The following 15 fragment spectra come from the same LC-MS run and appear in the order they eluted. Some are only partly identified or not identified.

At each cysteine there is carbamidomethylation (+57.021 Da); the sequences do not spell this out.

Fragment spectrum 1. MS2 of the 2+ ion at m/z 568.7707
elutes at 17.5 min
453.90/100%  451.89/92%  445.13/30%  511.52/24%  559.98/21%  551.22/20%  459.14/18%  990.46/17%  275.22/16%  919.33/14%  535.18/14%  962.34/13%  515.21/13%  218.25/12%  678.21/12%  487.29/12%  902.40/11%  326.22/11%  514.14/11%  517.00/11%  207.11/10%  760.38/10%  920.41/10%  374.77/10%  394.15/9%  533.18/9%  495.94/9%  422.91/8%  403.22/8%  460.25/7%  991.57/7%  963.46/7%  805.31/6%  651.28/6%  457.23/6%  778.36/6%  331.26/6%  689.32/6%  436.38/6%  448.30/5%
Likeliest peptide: DDQRYPSGAK
Conf.: firm
Precursor mass error: +0.9 ppm | Share of listed intensity explained: 52% | Bond coverage: 8 of 9 | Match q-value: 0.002 | Order taken from the database: P6-S7
Peak identities: 218.25 (y2), 275.22 (y3), 331.26 (a3), 453.90 (y8 2+), 459.14 (y5), 460.25 (y5 isotope), 487.29 (a4), 495.94 (b9 2+), 511.52 (y9 2+), 515.21 (b4), 559.98 (p-H2O 2+), 678.21 (b5), 760.38 (y7-H2O), 778.36 (y7), 902.40 (b8-NH3), 919.33 (b8), 920.41 (b8 isotope), 990.46 (b9), 991.57 (b9 isotope)

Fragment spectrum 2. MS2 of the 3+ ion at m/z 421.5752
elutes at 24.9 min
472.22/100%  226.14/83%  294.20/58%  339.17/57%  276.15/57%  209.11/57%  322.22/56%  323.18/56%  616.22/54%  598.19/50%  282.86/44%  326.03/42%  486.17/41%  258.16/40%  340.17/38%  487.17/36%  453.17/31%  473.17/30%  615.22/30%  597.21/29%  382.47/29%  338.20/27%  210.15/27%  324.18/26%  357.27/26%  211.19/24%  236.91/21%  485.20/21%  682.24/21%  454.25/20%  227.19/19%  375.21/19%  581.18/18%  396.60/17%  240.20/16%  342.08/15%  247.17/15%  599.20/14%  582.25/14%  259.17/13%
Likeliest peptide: QD[Dehydrated]LNKPLPVEK
Conf.: fair
Peak identities: 226.14 (b2), 276.15 (y2), 339.17 (b3), 375.21 (y3), 453.17 (b4), 472.22 (y4), 473.17 (y4 isotope), 581.18 (b5)

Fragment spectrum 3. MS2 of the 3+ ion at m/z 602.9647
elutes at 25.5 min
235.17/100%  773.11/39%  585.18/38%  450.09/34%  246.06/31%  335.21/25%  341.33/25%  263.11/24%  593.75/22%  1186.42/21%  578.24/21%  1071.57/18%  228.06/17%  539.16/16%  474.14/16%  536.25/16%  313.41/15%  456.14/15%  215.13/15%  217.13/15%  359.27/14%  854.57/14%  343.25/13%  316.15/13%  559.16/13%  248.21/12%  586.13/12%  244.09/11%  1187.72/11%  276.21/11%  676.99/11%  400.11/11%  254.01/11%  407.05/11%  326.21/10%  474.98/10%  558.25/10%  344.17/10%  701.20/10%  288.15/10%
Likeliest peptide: VYSGTLDSGSYVKN[Deamidated]STK
Conf.: firm
Precursor mass error: +2.2 ppm | Share of listed intensity explained: 54% | Bond coverage: 9 of 16 | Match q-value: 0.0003 | Order taken from the database: S3-G4, T5-L6, S8-V12, T16-K17
Peak identities: 235.17 (a2), 248.21 (y2), 263.11 (b2), 335.21 (y3), 407.05 (b4), 450.09 (y4), 536.25 (y10 2+), 578.24 (y5), 585.18 (y11-H2O 2+ or y11-NH3 2+), 593.75 (y11 2+), 701.20 (y13 2+), 773.11 (y15 2+), 854.57 (y16 2+), 1071.57 (y10), 1186.42 (y11)

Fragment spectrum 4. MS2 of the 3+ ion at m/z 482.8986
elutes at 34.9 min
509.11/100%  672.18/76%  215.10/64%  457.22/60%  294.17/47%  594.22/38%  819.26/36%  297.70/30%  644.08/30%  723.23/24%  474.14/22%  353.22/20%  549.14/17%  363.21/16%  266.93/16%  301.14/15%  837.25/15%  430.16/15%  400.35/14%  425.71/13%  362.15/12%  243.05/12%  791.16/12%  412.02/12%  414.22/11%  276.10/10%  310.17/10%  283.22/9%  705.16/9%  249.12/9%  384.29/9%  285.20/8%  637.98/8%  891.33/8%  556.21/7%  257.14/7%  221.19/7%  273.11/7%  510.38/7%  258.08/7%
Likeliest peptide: TAHFVMT[Dehydrated]GAWSEK
Conf.: fair
Peak identities: 276.10 (y2), 310.17 (b3), 363.21 (y3), 414.22 (b8 2+), 425.71 (y11 3+), 457.22 (b4), 549.14 (y4), 556.21 (b5), 637.98 (y11 2+), 891.33 (y8)

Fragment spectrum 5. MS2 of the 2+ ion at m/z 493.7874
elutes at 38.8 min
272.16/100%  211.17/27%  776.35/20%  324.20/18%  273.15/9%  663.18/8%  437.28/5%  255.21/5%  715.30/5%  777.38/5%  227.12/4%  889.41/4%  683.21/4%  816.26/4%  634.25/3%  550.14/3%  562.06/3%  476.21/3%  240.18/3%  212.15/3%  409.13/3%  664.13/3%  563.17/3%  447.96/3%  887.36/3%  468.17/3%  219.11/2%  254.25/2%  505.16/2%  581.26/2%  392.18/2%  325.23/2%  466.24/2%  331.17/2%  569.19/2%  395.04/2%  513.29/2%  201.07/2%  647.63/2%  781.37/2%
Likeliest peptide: PIILYDPR
Conf.: firm
Precursor mass error: +0.6 ppm | Share of listed intensity explained: 70% | Bond coverage: 5 of 7 | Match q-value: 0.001 | Order taken from the database: Y5-D6, P7-R8
Peak identities: 211.17 (b2), 272.16 (y2), 324.20 (b3), 437.28 (b4), 550.14 (y4), 663.18 (y5), 664.13 (y5 isotope), 715.30 (b6), 776.35 (y6), 777.38 (y6 isotope), 889.41 (y7)

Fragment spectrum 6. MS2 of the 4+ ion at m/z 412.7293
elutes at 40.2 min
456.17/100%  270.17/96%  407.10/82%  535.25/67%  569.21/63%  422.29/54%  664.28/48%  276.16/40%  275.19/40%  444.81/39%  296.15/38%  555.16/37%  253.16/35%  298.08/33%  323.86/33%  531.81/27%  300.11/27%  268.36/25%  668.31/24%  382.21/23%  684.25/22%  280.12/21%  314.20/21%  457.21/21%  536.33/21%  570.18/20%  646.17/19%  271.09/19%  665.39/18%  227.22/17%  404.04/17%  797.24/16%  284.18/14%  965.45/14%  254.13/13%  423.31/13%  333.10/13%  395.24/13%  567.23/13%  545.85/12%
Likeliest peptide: EWIRPSDVELFKK isolated at M+1
Conf.: firm
Share of listed intensity explained: 41% | Bond coverage: 9 of 12 | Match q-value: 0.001 | Order taken from the database: E1-W2, S6-D7
Peak identities: 268.36 (y4 2+), 275.19 (y2), 298.08 (b2-H2O), 382.21 (y6 2+), 407.10 (y10 3+), 422.29 (y3), 423.31 (y3 isotope), 444.81 (y11 3+), 531.81 (y9 2+), 535.25 (y4), 536.33 (y4 isotope), 567.23 (b4-H2O), 664.28 (y5), 665.39 (y5 isotope), 965.45 (y8)

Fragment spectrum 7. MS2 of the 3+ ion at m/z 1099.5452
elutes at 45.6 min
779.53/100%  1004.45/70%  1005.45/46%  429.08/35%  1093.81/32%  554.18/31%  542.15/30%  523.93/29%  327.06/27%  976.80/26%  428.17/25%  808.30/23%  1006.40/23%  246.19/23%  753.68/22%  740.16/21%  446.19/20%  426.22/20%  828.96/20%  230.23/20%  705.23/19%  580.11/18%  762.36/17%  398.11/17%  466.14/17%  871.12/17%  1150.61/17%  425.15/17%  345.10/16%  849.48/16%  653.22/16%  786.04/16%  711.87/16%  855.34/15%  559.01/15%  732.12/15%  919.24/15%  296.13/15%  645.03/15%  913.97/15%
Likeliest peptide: QTDTIYFTSHMDTVVPGN[Deamidated]GVKPVVENGYVK
Conf.: fair
Peak identities: 246.19 (y2), 327.06 (b3-H2O), 345.10 (b3), 428.17 (b4-H2O), 429.08 (b4-NH3), 446.19 (b4), 466.14 (y4), 542.15 (b5-NH3), 559.01 (b5), 580.11 (y5), 645.03 (y12 2+), 705.23 (b6-NH3), 779.53 (y15 2+), 808.30 (y7), 828.96 (y16 2+), 919.24 (b16 2+), 1004.45 (y9), 1005.45 (y9 isotope), 1093.81 (p-H2O 3+)

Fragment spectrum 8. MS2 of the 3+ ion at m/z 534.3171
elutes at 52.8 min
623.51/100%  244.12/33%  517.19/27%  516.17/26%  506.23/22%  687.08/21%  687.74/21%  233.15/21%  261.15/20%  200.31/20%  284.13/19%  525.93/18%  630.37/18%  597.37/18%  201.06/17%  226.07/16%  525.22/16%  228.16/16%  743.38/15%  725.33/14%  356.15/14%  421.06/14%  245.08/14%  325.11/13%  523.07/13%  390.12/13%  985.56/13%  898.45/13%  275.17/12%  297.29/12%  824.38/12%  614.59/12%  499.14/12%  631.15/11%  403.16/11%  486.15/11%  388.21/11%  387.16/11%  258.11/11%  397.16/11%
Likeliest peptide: NLGAPYELLLQ[Deamidated]IKK
Conf.: good
Precursor mass error: +3.7 ppm | Share of listed intensity explained: 37% | Bond coverage: 8 of 13 | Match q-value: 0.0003 | Order taken from the database: N1-L2, G3-A4, P5-Y6, E7-L8
Peak identities: 228.16 (b2), 258.11 (y2-NH3), 275.17 (y2), 356.15 (b4), 388.21 (y3), 486.15 (b9 2+), 517.19 (y4), 623.51 (y10 2+), 630.37 (y5), 687.74 (y12 2+), 743.38 (y6), 985.56 (y8)

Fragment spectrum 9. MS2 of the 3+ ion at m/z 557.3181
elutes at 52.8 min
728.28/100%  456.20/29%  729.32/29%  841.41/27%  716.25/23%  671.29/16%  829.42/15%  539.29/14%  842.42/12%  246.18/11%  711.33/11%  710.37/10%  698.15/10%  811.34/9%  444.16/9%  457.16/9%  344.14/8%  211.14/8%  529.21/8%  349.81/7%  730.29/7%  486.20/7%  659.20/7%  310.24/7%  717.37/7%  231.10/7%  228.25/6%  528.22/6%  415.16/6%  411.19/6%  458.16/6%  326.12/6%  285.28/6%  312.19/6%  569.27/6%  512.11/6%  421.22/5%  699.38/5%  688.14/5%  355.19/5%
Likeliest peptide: VAN[Deamidated]SITELIGNTPIVK
Conf.: fair
Peak identities: 246.18 (y2), 415.16 (b8 2+), 421.22 (y8 2+), 456.20 (y4), 457.16 (y4 isotope), 486.20 (b5), 539.29 (y5-H2O), 569.27 (b6-H2O), 671.29 (y6), 698.15 (b7-H2O), 710.37 (y7-H2O), 711.33 (y7-NH3), 716.25 (b7), 717.37 (b7 isotope), 728.28 (y7), 729.32 (y7 isotope), 811.34 (b8-H2O), 829.42 (b8), 841.41 (y8), 842.42 (y8 isotope)

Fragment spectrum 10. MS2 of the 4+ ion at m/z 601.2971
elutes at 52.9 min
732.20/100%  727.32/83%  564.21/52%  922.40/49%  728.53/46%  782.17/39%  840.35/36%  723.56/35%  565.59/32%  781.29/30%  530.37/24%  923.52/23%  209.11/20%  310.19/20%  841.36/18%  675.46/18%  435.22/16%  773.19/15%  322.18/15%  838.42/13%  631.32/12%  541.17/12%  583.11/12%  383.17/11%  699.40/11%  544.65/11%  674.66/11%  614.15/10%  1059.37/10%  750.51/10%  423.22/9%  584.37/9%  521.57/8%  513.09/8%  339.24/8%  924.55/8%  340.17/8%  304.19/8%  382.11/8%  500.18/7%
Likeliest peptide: HAILEYLVN[Deamidated]SMAHPTADDIYK
Conf.: good
Precursor mass error: -1.3 ppm | Share of listed intensity explained: 65% | Bond coverage: 13 of 20 | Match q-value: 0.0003 | Order taken from the database: H1-A2, V8-N9, P14-D18, Y20-K21
Peak identities: 209.11 (b2), 304.19 (b3-H2O), 310.19 (y2), 322.18 (b3), 423.22 (y3), 435.22 (b4), 530.37 (y9 2+), 564.21 (b5), 565.59 (y10 2+), 631.32 (y11 2+), 674.66 (y12 2+), 727.32 (b6), 732.20 (y13 2+ or y19 3+), 782.17 (y14 2+), 838.42 (y15 2+), 840.35 (b7 or b15 2+), 922.40 (y8), 923.52 (y8 isotope), 1059.37 (y9)

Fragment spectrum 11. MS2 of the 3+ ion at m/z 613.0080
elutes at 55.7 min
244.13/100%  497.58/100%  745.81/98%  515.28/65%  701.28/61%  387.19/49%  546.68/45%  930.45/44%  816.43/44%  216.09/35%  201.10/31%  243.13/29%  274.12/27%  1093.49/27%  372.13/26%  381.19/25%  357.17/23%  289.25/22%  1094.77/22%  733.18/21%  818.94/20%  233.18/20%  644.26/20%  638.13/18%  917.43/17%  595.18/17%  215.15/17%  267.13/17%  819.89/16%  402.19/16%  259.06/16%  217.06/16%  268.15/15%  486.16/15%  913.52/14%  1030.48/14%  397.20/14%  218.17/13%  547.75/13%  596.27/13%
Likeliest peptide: SIFPGIQ[Deamidated]GGPLMHVIAAK
Conf.: tentative
Peak identities: 201.10 (b2), 289.25 (y3), 402.19 (y4), 497.58 (y15 3+), 638.13 (y6), 745.81 (y15 2+), 818.94 (y16 2+), 1093.49 (y11)

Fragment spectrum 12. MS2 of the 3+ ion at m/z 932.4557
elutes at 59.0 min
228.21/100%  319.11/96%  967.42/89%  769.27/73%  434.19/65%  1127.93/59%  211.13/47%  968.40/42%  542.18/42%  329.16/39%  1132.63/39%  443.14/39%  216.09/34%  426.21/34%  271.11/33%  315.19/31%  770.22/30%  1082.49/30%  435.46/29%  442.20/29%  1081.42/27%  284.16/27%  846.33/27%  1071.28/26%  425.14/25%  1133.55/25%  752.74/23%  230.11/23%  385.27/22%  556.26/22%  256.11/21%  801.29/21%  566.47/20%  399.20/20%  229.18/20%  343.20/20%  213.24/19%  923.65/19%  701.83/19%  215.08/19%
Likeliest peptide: VQTNVLNDVIMDAVAMNPTPTHN[Deamidated]GSR
Conf.: good
Precursor mass error: +2.7 ppm | Share of listed intensity explained: 54% | Bond coverage: 10 of 25 | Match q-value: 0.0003 | Order taken from the database: V1-Q2, N7-M16, P18-T19, P20-H22, G24-R26
Peak identities: 228.21 (b2), 319.11 (y3), 329.16 (b3), 385.27 (y7 2+ or b7 2+), 425.14 (b4-H2O), 434.19 (y4), 443.14 (b4), 542.18 (b5), 769.27 (y7), 770.22 (y7 isotope), 967.42 (y9), 968.40 (y9 isotope), 1071.28 (y20 2+), 1081.42 (y10), 1127.93 (y21 2+)

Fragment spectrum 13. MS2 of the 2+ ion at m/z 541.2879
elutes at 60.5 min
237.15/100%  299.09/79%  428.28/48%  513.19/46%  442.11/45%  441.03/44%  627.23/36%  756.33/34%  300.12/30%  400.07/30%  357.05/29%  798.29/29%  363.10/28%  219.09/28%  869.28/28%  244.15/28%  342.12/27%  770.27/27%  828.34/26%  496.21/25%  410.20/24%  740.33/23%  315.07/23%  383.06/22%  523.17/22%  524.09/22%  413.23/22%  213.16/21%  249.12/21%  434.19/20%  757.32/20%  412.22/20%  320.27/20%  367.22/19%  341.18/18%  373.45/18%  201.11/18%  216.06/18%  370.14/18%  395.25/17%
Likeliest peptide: ANLINTFAAF
Conf.: tentative
Peak identities: 219.09 (y2-H2O), 237.15 (y2), 299.09 (b3), 395.25 (b4-NH3), 412.22 (b4), 627.23 (b6), 756.33 (b7-H2O), 828.34 (b8-NH3)

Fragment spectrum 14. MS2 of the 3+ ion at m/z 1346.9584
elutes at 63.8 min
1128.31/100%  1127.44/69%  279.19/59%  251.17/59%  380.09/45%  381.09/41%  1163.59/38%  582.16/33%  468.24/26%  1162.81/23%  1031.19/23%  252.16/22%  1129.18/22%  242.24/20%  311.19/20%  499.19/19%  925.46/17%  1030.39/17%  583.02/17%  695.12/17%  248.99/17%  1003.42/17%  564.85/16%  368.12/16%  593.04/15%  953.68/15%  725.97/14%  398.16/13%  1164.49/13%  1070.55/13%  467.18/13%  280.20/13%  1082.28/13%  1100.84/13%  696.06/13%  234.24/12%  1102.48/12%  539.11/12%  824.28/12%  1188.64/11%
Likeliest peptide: MFTPGSSSTYGMGFYVAPGSYSNHGVMPGFNILNSFSK isolated at M+2
Conf.: fair
Runners-up: MFTPGSSSTYGMGFYVAPGSYSN[Deamidated]HGVMPGFNILNSFSK isolated at M+1 (speculative)
Either deamidation, or the instrument picked a heavier isotope.
Peak identities (best match): 234.24 (y2), 251.17 (a2), 279.19 (b2), 311.19 (b6 2+), 380.09 (b3), 468.24 (y4), 582.16 (y5), 583.02 (y5 isotope), 695.12 (y6), 824.28 (y15 2+), 1127.44 (y21 2+)

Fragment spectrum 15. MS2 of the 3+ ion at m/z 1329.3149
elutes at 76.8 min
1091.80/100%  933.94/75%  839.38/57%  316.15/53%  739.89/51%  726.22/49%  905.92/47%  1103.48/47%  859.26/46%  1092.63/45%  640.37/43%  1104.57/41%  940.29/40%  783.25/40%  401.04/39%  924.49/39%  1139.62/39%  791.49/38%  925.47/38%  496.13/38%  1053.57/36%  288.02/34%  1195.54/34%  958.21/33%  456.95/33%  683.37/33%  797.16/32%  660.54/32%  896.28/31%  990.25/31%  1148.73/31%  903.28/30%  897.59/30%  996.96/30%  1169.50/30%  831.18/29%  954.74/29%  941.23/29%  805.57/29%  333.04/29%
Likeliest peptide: ASEIVSAHKEEIDSILSGISDIIDLDMYTLDDYADK isolated at M+1
Conf.: good
Share of listed intensity explained: 42% | Bond coverage: 12 of 35 | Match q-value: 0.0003 | Order taken from the database: A1-E3, V5-I15, L16-G18, S20-D21, I22-M27, A34-K36
Peak identities: 288.02 (b3), 333.04 (y3), 401.04 (b4), 496.13 (y4), 726.22 (y6), 805.57 (b15 2+), 839.38 (y7), 933.94 (b18 2+), 940.29 (y8), 941.23 (y8 isotope), 990.25 (b19 2+), 1091.80 (b21 2+), 1103.48 (y9), 1104.57 (y9 isotope), 1195.54 (y32 3+ or b23-H2O 2+)

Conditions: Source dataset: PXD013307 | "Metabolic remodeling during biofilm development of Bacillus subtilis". The sample originates from Bacillus subtilis subsp. subtilis NCIB 3610 = ATCC 6051 = DSM 10. Time-resolved study of metabolic remodeling during pellicle biofilm development in Bacillus subtilis, combining metabolomics, transcriptomics and proteomics. Biofilm cells were sampled at time points from 8 to 32 hours of growth; these runs are proteomic analyses of late biofilm time points. Cell pellets lysed in 6 M guanidine HCl with heating, methanol precipitation, reduction/alkylation (TCEP/CAA) in urea, overnight trypsin digestion, Strata-X desalting; peptides analysed by nanoLC-MS/MS on Orbitrap instruments. Sample conditions: strain: NCIB 3610; material: pellicle biofilm cells; time: 28 h. The protease used was trypsin. How were the ions fragmented? By HCD. Fragment tolerance: 0.5 m/z.